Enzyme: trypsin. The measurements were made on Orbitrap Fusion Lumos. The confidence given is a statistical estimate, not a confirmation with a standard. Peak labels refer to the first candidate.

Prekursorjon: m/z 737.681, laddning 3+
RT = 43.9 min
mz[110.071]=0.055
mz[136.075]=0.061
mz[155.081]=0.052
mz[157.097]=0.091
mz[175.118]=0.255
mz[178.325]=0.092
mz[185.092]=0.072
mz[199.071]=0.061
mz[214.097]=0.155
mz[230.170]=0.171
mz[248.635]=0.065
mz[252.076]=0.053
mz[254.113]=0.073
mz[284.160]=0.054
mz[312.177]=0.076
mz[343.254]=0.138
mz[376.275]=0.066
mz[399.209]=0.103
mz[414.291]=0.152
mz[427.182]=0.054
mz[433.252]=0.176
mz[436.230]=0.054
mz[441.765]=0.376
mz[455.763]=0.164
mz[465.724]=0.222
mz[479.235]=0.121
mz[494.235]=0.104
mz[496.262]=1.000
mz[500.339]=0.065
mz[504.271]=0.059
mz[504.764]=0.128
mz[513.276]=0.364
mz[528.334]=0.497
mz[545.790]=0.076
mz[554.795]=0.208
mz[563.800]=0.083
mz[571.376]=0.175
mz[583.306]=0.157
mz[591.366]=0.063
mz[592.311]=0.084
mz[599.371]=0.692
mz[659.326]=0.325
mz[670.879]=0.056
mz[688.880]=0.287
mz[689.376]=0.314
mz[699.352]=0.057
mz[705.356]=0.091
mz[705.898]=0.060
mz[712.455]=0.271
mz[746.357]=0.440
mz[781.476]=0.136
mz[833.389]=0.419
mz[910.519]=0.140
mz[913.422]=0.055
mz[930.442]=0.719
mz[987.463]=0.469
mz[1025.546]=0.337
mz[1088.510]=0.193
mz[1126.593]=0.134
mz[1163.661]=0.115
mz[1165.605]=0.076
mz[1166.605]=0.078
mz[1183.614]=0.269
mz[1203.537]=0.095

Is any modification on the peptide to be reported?
Yes. To be listed: a TMT 6/10/11-plex tag on the N-terminus and phosphorylation on S6.

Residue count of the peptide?
It contains 18 residues.

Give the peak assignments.
175.118: y1+, 312.177: y2+, 399.209: y3+, 496.262: y4+, 248.635: y4++, 659.326: y5+, 746.357: y6+, 833.389: y7+, 930.442: y8+, 465.724: y8++, 987.463: y9+, 494.235: y9++, 1088.510: y10+, 1203.537: y11+, 343.254: b1+, 414.291: b2+, 528.334: b3+, 599.371: b4+, 712.455: b5+, 479.235: y4-NH3+, 913.422: y8-NH3+, 781.476: b6-H3PO4+, 910.519: b7-H3PO4+, 1025.546: b8-H3PO4+, 1126.593: b9-H3PO4+, 1183.614: b10-H3PO4+, 500.339: a3+, 571.376: a4+, 155.081: int(GP), 157.097: int(PS-CO), 185.092: int(PS), 110.071: Imm-H, 136.075: Imm-Y, 230.170: cleaved tag

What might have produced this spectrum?
[TMT6plex]-LANALS[Phospho]EDTGPSSYPSHR, probability 99%

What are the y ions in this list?
y1, y2, y3, y4, y5, y6, y7, y8, y9, y10 and y11.

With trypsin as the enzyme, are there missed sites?
No, none.

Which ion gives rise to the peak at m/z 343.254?
The ion b1+ accounts for m/z 343.254: the first residue (L), charge 1+.